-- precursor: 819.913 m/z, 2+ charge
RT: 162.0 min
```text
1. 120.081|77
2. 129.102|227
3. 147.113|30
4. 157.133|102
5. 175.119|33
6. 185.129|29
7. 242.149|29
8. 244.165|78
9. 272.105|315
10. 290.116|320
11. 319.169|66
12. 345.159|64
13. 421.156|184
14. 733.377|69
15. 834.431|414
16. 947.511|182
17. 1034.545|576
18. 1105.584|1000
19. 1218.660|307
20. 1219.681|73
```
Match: ASMMIASLTEQSTLR 99%
Modified residues: none | Formula: C67H119N19O24S2 | Calculated monoisotopic mass: 1637.8117 Da | Explained intensity: 85% | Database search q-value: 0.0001
Explained peaks:
157.133,internal IA-CO
175.119,y1
185.129,internal IA
272.105,b3-H2O
290.116,b3
421.156,b4
733.377,y6
834.431,y7
947.511,y8
1034.545,y9
1105.584,y10
1218.660,y11

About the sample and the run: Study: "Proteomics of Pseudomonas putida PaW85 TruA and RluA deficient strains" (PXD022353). Sample from Pseudomonas putida KT2440. The sample: strain: PaW85 (KT2440 isogenic); material: whole cells; genotype: wild type; medium: M9 glucose + casamino acids; time: mid-log phase. The proteins were cleaved with trypsin. Mass spectrometer used: LTQ Orbitrap XL.